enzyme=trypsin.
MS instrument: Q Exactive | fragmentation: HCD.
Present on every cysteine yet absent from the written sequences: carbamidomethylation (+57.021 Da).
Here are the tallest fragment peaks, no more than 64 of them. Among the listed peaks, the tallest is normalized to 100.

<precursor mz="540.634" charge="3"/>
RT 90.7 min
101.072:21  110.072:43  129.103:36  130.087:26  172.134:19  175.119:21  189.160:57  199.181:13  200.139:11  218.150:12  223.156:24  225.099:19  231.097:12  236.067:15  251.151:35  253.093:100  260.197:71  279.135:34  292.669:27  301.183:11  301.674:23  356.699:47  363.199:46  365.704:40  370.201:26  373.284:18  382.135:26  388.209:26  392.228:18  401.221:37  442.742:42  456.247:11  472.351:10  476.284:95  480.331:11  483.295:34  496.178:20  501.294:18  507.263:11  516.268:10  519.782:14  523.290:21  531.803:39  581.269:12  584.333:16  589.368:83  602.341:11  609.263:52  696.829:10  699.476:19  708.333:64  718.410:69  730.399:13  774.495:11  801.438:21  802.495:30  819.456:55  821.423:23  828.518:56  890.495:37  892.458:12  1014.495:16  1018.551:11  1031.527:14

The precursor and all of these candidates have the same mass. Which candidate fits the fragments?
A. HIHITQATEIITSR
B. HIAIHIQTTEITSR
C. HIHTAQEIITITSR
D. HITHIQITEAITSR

It is A, HIHITQATEIITSR.

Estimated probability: 99%
Explained peaks: 175.119 [y1], 363.199 [y3], 476.284 [y4], 589.368 [y5], 718.410 [y6], 819.456 [y7], 890.495 [y8], 1018.551 [y9], 251.151 [b2], 388.209 [b3], 501.294 [b4], 602.341 [b5], 301.674 [b5++], 730.399 [b6], 365.704 [b6++], 801.438 [b7], 401.221 [b7++], 1031.527 [b9], 516.268 [b9++], 370.201 [b3-H2O], 584.333 [b5-H2O], 292.669 [b5-H2O++], 356.699 [b6-H2O++], 442.742 [b8-H2O++], 1014.495 [b9-NH3], 507.263 [b9-H2O++], 223.156 [a2], 231.097 [internal TE], 101.072 [immonium Q], 110.072 [immonium H]